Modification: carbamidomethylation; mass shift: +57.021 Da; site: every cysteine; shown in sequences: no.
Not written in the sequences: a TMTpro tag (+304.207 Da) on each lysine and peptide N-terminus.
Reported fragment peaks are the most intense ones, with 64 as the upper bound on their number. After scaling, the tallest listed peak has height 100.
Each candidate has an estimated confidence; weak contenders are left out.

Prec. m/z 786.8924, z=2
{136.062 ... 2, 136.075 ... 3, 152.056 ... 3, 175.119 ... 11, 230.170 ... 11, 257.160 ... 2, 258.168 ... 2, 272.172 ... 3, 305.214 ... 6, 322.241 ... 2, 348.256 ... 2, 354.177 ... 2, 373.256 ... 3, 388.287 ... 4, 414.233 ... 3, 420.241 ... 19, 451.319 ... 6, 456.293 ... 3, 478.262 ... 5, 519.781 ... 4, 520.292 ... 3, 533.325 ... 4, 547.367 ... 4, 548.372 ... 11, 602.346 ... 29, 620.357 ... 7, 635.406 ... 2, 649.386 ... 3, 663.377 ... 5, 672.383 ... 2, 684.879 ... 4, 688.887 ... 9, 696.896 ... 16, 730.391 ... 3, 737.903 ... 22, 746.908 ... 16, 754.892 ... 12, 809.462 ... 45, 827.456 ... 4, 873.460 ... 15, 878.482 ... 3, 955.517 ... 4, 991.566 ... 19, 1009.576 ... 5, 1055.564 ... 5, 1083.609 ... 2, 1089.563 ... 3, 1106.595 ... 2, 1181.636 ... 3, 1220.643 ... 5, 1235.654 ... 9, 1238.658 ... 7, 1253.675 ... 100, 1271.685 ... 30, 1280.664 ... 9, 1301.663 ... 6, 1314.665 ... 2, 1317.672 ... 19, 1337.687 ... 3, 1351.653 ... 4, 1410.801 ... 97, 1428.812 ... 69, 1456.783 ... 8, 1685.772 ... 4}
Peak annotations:
- y1, 175.12
- y2-17, 257.16
- intact tag, 305.21
- y3, 373.26
- b1, 420.24
- y4-64, 456.29
- y4, 520.29
- b2, 533.33
- b3-98, 602.35
- p-98^2, 737.90
- p-64^2, 754.89
- y7-64, 809.46
- b5-98, 827.46
- y7, 873.46
- b6-98, 955.52
- y9-98, 1055.56
Candidates, best first: {"DLS[Phospho]PQQM[Oxidation]VVR": "confident"}
PTMs: phosphorylation on S3 and oxidation on M7
Elemental formula: C57[13C]7H111N16[15N]2O23PS
Calculated mass: 1571.7703 Da
Bonds covered: 6 of 9
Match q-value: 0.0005
Protein match: Histidine--tRNA ligase, mitochondrial (Hars2, Q99KK9)
Residues: 64-73

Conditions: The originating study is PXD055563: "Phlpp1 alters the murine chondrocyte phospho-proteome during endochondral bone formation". Origin (species): Mus musculus. Protease used: trypsin. Which instrument? Orbitrap Fusion Lumos.